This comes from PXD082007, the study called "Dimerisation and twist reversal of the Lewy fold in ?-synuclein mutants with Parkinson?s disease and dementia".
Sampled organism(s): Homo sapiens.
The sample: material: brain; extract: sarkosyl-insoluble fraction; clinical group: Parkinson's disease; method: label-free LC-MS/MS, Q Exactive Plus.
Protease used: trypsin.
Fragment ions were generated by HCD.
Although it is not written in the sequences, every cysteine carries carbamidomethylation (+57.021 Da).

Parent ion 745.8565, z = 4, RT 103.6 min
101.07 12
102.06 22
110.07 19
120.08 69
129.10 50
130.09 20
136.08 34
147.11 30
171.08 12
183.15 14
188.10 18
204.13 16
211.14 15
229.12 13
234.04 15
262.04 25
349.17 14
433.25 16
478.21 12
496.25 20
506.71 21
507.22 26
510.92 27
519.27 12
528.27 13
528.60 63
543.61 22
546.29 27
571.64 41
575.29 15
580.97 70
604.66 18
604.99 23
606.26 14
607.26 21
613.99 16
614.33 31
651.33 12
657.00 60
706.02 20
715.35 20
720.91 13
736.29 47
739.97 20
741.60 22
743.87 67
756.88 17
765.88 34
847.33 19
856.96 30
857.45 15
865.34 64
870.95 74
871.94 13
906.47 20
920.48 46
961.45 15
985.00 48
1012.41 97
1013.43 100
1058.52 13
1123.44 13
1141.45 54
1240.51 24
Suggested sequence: VFYREGAQANRHTPLVEFEEEESDK [fairly confident, 90%]
Elemental formula: C130H194N36O45; Share of listed intensity explained: 66%; Bond coverage: 11 of 24; Protein match: Methylcrotonoyl-CoA carboxylase subunit alpha, mitochondrial (MCCC1, Q96RQ3); Protein positions: 697-721; Organism: Homo sapiens
Interpreted peaks: 147.11 -> y1, 349.17 -> y3, 478.21 -> y4, 607.26 -> y5, 736.29 -> y6, 865.34 -> y7, 1012.41 -> y8, 506.71 -> y8^2, 1141.45 -> y9, 1240.51 -> y10, 715.35 -> b12^2, 765.88 -> b13^2, 510.92 -> b13^3, 870.95 -> b15^2, 580.97 -> b15^3, 920.48 -> b16^2, 613.99 -> b16^3, 985.00 -> b17^2, 657.00 -> b17^3, 1058.52 -> b18^2, 706.02 -> b18^3, 129.10 -> y1-H2O, 130.09 -> y1-NH3, 847.33 -> y7-H2O, 1123.44 -> y9-H2O, 756.88 -> b13-H2O^2, 741.60 -> prec-NH3^4, 183.15 -> PL-CO internal, 211.14 -> PL internal, 229.12 -> VE internal, 101.07 -> imm Q, 102.06 -> imm E, 110.07 -> imm H, 120.08 -> imm F, 136.08 -> imm Y, 1013.43 -> y8 M+1